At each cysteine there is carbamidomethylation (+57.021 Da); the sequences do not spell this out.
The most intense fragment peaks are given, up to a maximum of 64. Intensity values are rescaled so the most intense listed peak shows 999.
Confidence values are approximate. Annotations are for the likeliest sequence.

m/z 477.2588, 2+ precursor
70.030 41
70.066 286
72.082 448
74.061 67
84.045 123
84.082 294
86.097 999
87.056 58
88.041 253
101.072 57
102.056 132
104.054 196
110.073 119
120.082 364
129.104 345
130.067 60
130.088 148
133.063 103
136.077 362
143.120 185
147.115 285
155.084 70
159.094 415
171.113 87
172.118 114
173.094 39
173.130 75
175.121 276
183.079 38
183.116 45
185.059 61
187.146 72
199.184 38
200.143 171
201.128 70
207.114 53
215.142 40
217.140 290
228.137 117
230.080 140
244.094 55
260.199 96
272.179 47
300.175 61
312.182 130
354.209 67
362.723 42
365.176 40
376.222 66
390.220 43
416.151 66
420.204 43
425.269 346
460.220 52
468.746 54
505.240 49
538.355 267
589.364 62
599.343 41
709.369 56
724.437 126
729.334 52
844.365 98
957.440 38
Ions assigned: imm L/I at 86.097, imm N at 87.056, a1 at 88.041, imm H at 110.073, imm W at 159.094, y1 at 175.121, b2 at 230.080, y2 at 312.182, y5-17^2 at 354.209, y5^2 at 362.723, y3 at 425.269, p-17^2 at 468.746, y4 at 538.355, y5 at 724.437
Proposed sequence: DNWILHR
Confidence in the match: 0.98
Mods: none | Chemical formula: C43H64N14O11 | Monoisotopic mass: 952.4879 Da | Mass error: +15.9 ppm | Explained intensity: 36% | Observed mass: 952.503 Da | Specificity: one end was not made by the enzyme | Residues the ladder does not order: D1-N2

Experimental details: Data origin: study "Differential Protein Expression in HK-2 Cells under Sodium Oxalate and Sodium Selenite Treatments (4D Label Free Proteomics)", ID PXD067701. The sample originates from Homo sapiens. The proteins had been digested by trypsin. Instrument and fragmentation method: Q Exactive, HCD.